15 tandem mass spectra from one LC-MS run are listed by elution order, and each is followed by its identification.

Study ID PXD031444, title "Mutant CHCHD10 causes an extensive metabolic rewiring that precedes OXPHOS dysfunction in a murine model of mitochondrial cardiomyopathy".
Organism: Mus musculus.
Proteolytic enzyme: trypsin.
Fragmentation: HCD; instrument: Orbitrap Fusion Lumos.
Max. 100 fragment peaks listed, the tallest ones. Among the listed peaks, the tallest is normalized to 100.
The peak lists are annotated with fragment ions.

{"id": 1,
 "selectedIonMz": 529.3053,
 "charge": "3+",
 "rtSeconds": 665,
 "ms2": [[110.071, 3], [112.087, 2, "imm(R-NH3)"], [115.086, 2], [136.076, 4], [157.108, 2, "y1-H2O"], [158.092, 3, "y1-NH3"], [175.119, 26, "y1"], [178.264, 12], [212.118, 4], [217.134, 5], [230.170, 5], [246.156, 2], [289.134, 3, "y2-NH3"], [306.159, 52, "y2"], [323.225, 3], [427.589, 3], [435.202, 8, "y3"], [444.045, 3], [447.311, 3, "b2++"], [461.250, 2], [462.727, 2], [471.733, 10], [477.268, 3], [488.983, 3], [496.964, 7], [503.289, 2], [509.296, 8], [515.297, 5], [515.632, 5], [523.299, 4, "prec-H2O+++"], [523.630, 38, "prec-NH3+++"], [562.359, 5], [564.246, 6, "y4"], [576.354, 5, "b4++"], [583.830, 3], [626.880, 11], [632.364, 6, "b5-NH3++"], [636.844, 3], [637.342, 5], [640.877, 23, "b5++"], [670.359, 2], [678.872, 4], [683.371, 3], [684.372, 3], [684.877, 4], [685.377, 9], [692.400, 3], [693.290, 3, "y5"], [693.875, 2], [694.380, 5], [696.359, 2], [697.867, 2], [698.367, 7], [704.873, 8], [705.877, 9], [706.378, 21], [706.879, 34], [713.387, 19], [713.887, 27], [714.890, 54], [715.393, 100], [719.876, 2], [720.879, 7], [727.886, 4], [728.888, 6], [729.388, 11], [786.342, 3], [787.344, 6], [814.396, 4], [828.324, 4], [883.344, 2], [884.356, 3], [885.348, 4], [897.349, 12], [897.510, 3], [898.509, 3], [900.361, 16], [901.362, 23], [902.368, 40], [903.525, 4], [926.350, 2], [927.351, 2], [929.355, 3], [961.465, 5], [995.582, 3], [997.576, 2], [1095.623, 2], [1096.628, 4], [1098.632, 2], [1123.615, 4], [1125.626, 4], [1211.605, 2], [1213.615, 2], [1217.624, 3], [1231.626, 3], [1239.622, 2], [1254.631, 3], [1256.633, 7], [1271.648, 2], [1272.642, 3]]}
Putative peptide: [TMTpro]-K[TMTpro]REEEMR, 99%
Calculated monoisotopic mass: 1584.8903 Da
Precursor error: +2.4 ppm
Explained intensity: 22%
Species: Mus musculus
Measured neutral mass: 1584.894 Da

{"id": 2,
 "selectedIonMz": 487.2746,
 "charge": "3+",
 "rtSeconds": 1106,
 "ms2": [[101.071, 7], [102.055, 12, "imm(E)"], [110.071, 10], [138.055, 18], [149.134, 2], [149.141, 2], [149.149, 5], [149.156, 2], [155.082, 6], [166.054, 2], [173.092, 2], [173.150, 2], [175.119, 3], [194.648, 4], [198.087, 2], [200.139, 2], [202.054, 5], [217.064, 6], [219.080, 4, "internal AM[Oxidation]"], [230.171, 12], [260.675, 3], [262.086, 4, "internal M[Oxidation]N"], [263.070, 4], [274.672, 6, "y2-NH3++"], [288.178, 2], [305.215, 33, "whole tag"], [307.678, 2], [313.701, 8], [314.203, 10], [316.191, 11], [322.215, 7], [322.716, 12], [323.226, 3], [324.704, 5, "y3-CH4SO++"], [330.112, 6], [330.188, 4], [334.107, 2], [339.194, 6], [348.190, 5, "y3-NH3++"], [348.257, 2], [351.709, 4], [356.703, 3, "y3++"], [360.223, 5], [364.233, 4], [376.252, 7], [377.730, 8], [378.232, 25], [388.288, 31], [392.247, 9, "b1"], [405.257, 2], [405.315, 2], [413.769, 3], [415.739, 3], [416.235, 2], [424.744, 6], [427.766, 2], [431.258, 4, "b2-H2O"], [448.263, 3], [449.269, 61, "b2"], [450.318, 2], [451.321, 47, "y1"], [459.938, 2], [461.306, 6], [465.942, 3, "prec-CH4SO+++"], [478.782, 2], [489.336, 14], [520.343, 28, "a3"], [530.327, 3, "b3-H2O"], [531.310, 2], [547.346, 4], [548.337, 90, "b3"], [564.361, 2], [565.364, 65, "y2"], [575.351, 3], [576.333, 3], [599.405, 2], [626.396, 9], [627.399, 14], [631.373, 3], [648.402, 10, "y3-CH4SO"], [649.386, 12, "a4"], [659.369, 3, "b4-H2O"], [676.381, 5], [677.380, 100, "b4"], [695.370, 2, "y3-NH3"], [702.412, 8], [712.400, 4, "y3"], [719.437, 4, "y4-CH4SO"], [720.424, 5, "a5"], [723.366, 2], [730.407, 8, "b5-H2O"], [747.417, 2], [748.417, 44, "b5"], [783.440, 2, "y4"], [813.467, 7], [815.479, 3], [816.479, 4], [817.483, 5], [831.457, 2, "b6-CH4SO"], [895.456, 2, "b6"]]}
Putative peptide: [TMTpro]-SGVEAM[Oxidation]NK[TMTpro], 99%
Calculated monoisotopic mass: 1458.7998 Da
Precursor error: +1.5 ppm
Explained intensity: 60%
Species: Mus musculus
Measured neutral mass: 1458.802 Da

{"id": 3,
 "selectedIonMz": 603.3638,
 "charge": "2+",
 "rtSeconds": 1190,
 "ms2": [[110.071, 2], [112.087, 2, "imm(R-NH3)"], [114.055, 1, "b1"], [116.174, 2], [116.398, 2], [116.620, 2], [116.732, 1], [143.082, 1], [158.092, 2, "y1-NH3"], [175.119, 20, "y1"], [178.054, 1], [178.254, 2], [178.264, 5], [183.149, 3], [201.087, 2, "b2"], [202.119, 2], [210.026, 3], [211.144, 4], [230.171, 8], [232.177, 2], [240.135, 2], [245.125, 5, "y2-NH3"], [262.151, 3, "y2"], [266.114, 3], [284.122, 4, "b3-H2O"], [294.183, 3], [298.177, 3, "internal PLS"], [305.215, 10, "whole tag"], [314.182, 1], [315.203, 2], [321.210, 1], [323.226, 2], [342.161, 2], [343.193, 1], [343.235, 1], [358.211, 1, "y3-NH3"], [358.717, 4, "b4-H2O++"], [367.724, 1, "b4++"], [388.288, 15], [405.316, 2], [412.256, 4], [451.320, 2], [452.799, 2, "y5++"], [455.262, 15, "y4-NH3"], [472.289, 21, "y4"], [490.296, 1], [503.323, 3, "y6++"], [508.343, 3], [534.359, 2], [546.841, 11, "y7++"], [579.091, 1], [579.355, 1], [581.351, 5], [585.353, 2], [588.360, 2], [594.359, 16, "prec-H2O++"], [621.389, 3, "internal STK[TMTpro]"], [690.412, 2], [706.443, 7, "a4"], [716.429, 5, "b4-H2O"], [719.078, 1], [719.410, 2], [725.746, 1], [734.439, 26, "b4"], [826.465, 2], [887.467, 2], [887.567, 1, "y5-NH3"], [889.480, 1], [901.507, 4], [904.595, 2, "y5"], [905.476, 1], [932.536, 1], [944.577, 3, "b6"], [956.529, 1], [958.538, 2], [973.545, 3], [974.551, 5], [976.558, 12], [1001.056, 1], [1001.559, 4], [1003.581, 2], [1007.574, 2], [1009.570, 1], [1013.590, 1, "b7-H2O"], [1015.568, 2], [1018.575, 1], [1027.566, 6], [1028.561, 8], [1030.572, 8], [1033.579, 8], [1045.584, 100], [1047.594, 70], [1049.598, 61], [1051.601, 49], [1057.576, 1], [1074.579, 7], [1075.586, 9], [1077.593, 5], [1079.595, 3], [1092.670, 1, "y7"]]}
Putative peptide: [Acetyl]-ASTK[TMTpro]PLSR, 99%
Calculated monoisotopic mass: 1204.7100 Da
Precursor error: +2.5 ppm
Explained intensity: 26%
Species: Mus musculus
Measured neutral mass: 1204.713 Da

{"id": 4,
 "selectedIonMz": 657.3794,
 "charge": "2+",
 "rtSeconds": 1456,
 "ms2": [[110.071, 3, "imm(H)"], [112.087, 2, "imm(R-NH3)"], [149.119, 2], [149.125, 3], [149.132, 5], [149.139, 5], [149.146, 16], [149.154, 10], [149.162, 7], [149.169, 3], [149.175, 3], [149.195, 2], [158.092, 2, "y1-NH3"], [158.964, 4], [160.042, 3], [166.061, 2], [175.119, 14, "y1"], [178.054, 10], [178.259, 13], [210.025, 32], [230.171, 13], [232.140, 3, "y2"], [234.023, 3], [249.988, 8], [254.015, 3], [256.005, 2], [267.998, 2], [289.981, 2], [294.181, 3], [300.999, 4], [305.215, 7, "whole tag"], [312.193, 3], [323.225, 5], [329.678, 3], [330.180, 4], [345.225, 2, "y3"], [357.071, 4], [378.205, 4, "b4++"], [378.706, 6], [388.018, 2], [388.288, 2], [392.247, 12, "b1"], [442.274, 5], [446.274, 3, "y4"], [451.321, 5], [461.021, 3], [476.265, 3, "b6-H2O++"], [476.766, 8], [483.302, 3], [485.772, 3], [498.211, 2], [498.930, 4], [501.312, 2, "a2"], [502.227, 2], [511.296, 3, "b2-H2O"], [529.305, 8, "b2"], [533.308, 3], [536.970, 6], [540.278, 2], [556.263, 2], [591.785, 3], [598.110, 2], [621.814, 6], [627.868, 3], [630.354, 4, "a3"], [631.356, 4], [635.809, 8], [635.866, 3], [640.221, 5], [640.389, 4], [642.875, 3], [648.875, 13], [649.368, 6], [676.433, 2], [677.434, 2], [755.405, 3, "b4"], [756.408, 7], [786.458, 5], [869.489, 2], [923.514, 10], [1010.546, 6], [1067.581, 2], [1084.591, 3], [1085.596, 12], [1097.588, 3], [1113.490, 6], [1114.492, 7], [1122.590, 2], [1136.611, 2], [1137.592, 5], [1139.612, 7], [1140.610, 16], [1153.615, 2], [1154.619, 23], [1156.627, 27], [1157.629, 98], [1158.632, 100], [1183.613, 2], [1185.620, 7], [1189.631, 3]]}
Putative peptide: [TMTpro]-SHEPLTLGR, 90%
Calculated monoisotopic mass: 1312.7424 Da
Precursor error: +1.4 ppm
Explained intensity: 10%
Species: Mus musculus
Measured neutral mass: 1312.744 Da

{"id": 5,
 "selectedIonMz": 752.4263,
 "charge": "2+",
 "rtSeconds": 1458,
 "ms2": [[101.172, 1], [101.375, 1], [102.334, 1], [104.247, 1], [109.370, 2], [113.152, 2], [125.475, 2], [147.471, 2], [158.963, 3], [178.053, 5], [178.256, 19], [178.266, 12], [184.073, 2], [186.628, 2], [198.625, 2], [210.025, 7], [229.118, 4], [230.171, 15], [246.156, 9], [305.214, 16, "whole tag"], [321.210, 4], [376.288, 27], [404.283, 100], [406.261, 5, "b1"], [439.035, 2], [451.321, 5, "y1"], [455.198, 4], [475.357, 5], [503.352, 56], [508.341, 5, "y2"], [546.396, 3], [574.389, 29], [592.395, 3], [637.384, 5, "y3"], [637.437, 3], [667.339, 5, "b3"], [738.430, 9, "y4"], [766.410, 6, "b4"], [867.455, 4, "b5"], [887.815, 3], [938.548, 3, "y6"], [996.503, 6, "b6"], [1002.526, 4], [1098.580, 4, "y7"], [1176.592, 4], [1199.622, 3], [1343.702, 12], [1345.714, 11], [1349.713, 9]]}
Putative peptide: [TMTpro]-TC[Carbamidomethyl]TVTEGK[TMTpro], 90%
Calculated monoisotopic mass: 1502.8260 Da
Precursor error: +8.0 ppm
Explained intensity: 16%
Species: Mus musculus
Measured neutral mass: 1502.838 Da

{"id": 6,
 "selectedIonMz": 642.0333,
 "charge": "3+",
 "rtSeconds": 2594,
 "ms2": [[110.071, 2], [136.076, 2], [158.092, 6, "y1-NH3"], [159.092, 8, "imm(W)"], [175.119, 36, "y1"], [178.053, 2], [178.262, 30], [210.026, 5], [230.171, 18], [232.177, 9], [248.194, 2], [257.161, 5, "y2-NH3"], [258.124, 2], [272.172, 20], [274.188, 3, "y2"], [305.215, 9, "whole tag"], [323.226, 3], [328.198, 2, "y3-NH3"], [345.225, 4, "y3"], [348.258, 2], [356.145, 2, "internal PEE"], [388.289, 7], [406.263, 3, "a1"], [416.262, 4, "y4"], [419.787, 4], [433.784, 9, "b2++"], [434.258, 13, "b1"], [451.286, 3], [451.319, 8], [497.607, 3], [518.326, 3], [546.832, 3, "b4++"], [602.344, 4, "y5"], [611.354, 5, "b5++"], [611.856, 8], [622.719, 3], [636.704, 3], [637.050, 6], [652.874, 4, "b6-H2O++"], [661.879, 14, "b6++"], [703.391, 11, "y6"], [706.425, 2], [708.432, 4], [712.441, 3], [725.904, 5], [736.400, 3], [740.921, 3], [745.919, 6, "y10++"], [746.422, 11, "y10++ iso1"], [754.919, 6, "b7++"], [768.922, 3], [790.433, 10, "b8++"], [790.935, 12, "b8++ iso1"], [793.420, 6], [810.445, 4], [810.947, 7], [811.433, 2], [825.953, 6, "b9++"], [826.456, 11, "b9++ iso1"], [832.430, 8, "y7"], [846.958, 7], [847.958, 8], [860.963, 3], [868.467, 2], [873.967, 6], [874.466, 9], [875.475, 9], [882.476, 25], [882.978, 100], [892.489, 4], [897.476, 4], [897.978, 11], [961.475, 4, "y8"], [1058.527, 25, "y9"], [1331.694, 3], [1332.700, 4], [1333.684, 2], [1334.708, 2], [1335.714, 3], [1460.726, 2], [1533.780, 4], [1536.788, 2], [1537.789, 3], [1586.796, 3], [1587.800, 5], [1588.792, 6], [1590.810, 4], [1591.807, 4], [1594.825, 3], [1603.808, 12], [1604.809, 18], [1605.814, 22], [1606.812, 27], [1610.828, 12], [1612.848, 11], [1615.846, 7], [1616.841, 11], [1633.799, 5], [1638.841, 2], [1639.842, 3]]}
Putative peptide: [TMTpro]-EK[TMTpro]PEETWAAVR, 99%
Calculated monoisotopic mass: 1923.0711 Da
Precursor error: +3.6 ppm
Explained intensity: 30%
Species: Mus musculus
Measured neutral mass: 1923.078 Da

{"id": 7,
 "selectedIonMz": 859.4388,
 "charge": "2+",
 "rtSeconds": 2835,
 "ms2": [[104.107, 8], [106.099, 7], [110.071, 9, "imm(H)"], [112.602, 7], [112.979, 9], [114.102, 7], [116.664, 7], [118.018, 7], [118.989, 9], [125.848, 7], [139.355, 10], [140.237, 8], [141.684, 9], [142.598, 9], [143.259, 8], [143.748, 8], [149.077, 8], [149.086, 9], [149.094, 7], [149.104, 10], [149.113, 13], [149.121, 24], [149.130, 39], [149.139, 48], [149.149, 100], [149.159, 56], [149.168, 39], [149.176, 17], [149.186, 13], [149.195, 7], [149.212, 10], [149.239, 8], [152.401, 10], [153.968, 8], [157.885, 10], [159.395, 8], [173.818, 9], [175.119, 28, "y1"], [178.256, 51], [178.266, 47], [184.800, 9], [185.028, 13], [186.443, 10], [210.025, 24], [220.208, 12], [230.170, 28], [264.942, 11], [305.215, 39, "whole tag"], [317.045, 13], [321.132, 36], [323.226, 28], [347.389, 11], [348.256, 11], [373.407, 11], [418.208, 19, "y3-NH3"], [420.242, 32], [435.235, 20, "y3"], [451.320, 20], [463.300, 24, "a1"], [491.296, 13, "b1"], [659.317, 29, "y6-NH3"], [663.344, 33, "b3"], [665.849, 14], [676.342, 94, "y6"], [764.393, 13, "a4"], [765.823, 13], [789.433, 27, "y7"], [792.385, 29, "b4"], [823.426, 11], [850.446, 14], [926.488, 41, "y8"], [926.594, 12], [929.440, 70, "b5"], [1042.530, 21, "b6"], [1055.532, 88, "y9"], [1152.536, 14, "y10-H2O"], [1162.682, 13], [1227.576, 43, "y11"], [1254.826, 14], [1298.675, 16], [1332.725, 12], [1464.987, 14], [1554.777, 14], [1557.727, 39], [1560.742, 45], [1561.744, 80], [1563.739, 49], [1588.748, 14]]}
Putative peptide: [TMTpro]-WGDEHIPGSPYR, 99%
Calculated monoisotopic mass: 1716.8545 Da
Precursor error: +5.0 ppm
Explained intensity: 33%
Species: Mus musculus
Measured neutral mass: 1716.863 Da

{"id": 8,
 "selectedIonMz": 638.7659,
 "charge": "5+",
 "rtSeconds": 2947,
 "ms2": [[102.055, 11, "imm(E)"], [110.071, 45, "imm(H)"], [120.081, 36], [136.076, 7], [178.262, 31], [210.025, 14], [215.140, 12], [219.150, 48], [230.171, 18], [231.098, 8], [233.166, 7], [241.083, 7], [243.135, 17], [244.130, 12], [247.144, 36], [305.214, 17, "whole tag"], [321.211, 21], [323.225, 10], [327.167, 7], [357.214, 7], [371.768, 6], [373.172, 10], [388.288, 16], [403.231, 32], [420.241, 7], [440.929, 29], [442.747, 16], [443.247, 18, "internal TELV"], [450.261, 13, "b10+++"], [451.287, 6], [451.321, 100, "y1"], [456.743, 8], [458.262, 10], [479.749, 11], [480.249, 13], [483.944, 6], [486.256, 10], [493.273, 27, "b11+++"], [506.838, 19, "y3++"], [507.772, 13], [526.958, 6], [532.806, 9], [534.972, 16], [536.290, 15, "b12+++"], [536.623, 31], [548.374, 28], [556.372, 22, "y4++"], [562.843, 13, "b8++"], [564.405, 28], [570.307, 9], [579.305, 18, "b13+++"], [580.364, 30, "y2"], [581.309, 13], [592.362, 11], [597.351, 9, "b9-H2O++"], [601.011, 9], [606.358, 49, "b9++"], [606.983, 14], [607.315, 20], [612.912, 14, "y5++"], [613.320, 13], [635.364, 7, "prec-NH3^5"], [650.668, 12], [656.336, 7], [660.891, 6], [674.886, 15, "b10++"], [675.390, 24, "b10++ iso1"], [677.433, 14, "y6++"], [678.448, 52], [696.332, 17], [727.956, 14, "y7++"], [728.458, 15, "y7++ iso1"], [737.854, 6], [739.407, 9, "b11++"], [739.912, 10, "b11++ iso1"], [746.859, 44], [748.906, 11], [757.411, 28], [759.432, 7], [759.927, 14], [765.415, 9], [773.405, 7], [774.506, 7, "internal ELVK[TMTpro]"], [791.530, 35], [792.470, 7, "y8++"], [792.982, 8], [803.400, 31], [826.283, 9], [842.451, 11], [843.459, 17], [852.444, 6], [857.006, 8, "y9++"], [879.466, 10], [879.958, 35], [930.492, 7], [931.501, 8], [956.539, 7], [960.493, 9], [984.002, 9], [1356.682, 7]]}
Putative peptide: [TMTpro]-RLPVPEAGSHEEETELVK[TMTpro]EK[TMTpro], 99%
Calculated monoisotopic mass: 3188.7863 Da
Precursor error: +2.1 ppm
Explained intensity: 33%
Species: Mus musculus
Measured neutral mass: 3188.793 Da

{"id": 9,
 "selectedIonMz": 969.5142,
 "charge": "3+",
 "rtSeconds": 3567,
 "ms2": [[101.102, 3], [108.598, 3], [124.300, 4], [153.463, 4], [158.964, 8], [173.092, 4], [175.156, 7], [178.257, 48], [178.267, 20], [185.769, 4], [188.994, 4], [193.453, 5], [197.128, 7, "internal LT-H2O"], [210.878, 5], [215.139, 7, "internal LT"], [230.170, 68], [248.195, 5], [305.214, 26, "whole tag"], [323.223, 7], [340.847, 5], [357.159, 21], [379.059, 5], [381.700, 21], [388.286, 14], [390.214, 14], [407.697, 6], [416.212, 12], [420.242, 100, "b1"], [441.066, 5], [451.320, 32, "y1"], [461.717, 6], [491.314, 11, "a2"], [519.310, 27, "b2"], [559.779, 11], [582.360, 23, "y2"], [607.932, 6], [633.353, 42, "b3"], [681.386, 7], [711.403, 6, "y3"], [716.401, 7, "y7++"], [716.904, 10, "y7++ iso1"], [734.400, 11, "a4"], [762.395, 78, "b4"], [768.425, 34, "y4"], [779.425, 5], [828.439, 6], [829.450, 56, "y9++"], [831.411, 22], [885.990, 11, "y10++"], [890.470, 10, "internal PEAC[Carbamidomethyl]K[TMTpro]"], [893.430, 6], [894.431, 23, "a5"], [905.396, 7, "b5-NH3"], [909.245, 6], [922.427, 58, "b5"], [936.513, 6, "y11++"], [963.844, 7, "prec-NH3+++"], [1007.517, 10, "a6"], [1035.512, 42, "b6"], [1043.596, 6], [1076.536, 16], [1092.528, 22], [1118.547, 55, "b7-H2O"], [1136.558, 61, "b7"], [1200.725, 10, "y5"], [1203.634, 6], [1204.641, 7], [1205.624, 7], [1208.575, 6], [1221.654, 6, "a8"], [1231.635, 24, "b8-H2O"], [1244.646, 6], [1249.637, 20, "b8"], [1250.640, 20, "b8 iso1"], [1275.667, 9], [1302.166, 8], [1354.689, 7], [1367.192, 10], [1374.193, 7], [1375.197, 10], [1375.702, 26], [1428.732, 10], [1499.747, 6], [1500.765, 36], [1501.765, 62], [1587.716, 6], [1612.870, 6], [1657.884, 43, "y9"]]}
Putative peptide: [TMTpro]-DVNEC[Carbamidomethyl]LTIPEAC[Carbamidomethyl]K[TMTpro]GEMK[TMTpro], 99%
Calculated monoisotopic mass: 2905.5169 Da
Precursor error: +1.3 ppm
Explained intensity: 58%
Species: Mus musculus
Measured neutral mass: 2905.521 Da

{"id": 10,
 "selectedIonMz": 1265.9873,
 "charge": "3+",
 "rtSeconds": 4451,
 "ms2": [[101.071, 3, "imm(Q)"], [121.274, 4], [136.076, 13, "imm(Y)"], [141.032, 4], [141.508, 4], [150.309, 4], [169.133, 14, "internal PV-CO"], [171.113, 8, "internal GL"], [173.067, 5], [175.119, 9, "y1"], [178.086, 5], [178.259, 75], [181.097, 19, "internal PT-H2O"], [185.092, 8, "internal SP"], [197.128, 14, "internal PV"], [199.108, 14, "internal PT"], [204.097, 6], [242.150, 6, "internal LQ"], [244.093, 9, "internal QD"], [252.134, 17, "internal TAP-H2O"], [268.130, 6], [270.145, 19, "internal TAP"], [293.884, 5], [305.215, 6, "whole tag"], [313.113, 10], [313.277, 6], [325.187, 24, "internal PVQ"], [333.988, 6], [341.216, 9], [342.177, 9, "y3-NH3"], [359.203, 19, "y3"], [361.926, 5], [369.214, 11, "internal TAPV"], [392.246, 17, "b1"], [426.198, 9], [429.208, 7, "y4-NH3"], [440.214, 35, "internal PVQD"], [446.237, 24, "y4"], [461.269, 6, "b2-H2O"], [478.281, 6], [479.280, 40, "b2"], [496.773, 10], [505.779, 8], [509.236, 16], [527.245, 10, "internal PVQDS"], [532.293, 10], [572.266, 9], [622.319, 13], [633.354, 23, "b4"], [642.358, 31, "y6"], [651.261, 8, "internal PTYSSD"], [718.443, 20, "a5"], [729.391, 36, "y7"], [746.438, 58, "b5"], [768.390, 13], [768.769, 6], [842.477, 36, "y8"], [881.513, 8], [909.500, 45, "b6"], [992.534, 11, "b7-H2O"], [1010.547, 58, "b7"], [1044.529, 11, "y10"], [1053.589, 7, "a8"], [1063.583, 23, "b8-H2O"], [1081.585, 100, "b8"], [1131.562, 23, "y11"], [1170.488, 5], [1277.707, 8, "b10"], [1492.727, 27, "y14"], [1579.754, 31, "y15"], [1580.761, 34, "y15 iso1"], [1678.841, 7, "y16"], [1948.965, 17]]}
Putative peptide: [TMTpro]-SSPGLYTAPVQDSLQPTAVSPTYSSDISPVSPSR, 99%
Calculated monoisotopic mass: 3794.9175 Da
Precursor error: +5.9 ppm
Explained intensity: 77%
Species: Mus musculus
Measured neutral mass: 3794.940 Da

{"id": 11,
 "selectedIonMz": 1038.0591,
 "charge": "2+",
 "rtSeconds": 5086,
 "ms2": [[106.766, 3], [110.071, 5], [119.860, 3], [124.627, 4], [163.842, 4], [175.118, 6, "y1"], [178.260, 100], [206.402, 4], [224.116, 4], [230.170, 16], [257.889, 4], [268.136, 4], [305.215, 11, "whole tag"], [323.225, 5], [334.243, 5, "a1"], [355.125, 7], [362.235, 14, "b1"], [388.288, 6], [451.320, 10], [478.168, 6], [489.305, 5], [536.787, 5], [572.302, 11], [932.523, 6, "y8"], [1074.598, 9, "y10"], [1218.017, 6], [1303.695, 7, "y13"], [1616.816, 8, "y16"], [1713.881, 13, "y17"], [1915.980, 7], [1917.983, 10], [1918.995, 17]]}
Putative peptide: [TMTpro]-GPSPETGAAAMAESIIIR, 90%
Calculated monoisotopic mass: 2074.1053 Da
Precursor error: -0.8 ppm
Explained intensity: 24%
Species: Mus musculus
Measured neutral mass: 2074.104 Da

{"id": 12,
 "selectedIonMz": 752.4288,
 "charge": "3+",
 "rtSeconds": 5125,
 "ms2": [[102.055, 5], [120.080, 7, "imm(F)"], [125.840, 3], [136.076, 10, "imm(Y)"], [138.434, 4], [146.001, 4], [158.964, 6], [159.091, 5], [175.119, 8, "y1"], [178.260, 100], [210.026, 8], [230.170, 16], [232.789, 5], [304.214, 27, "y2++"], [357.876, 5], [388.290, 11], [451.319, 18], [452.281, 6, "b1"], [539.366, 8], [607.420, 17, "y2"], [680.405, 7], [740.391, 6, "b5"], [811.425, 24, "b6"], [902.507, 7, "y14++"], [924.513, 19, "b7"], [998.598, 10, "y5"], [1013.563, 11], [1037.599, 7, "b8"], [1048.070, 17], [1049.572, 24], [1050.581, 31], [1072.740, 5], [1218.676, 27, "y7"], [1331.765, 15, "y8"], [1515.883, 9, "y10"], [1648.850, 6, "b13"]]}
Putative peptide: [TMTpro]-FSGGSAIIGYYLDK[TMTpro]R, 99%
Calculated monoisotopic mass: 2254.2607 Da
Precursor error: +1.7 ppm
Explained intensity: 41%
Species: Mus musculus
Measured neutral mass: 2254.265 Da

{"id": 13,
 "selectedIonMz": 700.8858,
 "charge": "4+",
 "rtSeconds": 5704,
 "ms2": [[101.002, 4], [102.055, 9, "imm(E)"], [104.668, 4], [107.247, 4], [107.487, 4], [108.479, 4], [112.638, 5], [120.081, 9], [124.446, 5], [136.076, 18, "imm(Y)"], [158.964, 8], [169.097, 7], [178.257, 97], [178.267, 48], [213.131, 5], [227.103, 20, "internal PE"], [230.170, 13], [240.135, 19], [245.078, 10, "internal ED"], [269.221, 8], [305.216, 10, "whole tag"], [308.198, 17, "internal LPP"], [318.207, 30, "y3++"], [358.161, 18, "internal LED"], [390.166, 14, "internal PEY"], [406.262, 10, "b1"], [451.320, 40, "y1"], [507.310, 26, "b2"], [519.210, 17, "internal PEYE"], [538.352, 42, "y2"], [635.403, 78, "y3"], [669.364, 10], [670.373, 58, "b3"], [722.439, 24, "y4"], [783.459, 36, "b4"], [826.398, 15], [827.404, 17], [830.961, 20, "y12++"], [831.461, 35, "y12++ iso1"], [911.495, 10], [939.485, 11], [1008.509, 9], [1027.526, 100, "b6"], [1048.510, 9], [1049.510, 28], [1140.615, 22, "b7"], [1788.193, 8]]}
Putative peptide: [TMTpro]-TTYLEDLPPLPEYELSPSK[TMTpro], 99%
Calculated monoisotopic mass: 2799.5079 Da
Precursor error: +2.2 ppm
Explained intensity: 64%
Species: Mus musculus
Measured neutral mass: 2799.514 Da

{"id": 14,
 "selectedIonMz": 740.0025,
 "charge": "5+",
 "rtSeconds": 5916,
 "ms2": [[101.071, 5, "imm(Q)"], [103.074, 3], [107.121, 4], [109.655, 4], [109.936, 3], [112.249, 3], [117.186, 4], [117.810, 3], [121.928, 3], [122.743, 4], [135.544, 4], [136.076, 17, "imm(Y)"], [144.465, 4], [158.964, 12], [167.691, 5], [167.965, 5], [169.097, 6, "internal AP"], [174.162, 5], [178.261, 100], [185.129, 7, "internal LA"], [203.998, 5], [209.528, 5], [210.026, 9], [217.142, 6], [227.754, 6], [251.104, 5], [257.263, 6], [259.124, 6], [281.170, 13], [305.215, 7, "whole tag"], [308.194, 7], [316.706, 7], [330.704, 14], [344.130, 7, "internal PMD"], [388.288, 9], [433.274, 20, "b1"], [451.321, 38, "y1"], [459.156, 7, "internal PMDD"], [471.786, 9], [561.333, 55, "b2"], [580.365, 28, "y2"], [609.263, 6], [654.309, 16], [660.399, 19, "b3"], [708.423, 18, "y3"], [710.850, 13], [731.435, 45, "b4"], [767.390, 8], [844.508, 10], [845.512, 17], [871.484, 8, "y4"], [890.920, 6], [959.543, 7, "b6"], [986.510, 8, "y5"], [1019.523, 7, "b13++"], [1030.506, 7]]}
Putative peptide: [TMTpro]-QQVAPMDDETGK[TMTpro]ELVLALYDYQEK[TMTpro], 90%
Calculated monoisotopic mass: 3694.9586 Da
Precursor error: +4.7 ppm
Explained intensity: 46%
Species: Mus musculus
Measured neutral mass: 3694.976 Da

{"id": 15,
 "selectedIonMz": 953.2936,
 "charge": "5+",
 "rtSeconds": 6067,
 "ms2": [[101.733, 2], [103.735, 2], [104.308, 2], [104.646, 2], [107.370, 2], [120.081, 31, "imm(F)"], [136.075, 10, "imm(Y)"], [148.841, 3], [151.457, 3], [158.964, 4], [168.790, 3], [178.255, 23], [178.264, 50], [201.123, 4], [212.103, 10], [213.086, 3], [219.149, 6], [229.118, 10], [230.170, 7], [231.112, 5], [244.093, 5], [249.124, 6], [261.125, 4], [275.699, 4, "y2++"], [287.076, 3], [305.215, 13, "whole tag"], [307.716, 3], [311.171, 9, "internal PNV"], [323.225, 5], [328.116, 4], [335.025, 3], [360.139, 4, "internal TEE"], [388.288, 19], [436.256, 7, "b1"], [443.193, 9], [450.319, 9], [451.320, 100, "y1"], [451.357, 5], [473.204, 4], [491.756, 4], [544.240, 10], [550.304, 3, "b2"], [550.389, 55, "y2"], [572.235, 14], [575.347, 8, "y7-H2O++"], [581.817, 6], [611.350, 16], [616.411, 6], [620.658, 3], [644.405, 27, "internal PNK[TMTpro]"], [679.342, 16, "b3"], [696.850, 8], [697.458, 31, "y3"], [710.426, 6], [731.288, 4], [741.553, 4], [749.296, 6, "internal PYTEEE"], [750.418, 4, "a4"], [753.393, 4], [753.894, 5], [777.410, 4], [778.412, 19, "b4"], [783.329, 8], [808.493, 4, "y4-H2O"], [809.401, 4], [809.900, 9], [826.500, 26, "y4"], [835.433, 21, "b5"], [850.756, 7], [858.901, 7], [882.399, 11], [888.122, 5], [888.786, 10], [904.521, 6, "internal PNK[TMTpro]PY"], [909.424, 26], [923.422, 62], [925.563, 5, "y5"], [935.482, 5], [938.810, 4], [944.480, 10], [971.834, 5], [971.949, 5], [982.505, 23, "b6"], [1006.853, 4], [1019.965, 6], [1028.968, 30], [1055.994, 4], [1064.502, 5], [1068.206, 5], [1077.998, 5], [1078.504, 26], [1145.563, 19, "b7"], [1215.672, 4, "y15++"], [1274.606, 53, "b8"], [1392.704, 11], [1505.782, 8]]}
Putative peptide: [TMTpro]-MNEVGFYEPFM[Oxidation]DEPNVIPNK[TMTpro]PYTEEELVEFVK[TMTpro], 90%
Calculated monoisotopic mass: 4761.4056 Da
Precursor error: +5.5 ppm
Explained intensity: 46%
Species: Mus musculus
Measured neutral mass: 4761.432 Da